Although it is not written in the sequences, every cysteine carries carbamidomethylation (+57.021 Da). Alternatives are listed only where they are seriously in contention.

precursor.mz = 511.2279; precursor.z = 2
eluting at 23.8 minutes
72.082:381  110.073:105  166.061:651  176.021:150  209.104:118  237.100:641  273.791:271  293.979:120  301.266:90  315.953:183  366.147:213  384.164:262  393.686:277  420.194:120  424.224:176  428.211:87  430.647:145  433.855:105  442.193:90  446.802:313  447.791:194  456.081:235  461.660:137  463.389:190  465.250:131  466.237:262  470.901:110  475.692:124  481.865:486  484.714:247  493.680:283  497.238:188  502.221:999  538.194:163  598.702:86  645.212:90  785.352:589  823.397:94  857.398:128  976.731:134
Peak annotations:
466.237  y3
785.352  y6
166.061  b1
237.100  b2
384.164  b3
538.194  b5-18
209.104  a2
502.221  precursor-18^2
110.073  imm(H)
Top hit: (fo)-HAFGDQYR, probability 85%; else none of these, probability 15%
Modified residues: formylation on the N-terminus | Monoisotopic mass: 1020.4413 Da | Precursor mass error: -0.1 ppm

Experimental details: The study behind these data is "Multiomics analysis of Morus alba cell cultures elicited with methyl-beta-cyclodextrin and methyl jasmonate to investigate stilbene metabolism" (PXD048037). Sample source (organism): Morus alba. Recorded for this sample: material: suspension culture cells; extract: total protein, phenol extraction, tryptic digest; treatment: control (unelicited); time: 24 h. The peptides come from proteins digested with trypsin. The instrument in this experiment was 6550 iFunnel Q-TOF LC/MS; ions were fragmented by CID.